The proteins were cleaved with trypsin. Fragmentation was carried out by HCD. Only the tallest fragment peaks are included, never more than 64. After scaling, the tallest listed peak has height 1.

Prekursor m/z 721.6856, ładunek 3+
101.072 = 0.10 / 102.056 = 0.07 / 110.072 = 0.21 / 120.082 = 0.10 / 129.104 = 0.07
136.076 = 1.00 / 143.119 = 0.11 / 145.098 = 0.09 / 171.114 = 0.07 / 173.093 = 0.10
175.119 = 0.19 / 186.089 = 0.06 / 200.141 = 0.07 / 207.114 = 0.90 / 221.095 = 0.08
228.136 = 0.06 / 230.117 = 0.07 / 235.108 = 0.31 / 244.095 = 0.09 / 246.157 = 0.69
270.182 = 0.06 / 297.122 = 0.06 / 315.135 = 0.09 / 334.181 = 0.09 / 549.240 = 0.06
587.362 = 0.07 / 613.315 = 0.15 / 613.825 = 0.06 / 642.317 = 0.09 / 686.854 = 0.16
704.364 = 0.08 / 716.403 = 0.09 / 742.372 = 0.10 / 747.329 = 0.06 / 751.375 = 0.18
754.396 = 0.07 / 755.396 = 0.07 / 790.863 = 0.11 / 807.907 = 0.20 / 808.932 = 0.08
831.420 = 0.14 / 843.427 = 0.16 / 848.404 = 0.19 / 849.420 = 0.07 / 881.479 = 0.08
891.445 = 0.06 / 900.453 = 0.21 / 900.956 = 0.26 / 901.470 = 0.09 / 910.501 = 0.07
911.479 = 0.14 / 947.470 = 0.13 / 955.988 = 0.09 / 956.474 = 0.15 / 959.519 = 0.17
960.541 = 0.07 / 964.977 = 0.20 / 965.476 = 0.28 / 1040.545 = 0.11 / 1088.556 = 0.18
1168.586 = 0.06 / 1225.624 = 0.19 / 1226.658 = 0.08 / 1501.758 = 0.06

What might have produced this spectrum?
AYENAIEFHEKDELLDAR
Confidence in the match: almost certain, 99%

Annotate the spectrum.
102.056  imm. E
110.072  imm. H
120.082  imm. F
136.076  imm. Y
175.119  y1
186.089  NA internal
207.114  a2
235.108  b2
244.095  EN internal
246.157  y2
549.240  b5
587.362  y5
613.315  y10^2
686.854  y11^2
716.403  y6
742.372  y12-H2O^2
751.375  y12^2
807.907  y13^2
831.420  y7
843.427  y14^2
891.445  y15-H2O^2
900.453  y15^2
900.956  y15^2 iso1
956.474  y16-NH3^2
959.519  y8
964.977  y16^2
965.476  y16^2 iso1
1088.556  y9
1225.624  y10
1501.758  y12

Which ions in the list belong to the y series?
y1, y2, y5, y6, y7, y8, y9, y10, y11, y12, y13, y14, y15 and y16.

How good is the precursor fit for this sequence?
The calculated m/z is 721.6833, so the error is +3.2 ppm.

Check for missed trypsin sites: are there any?
1 found, after K11.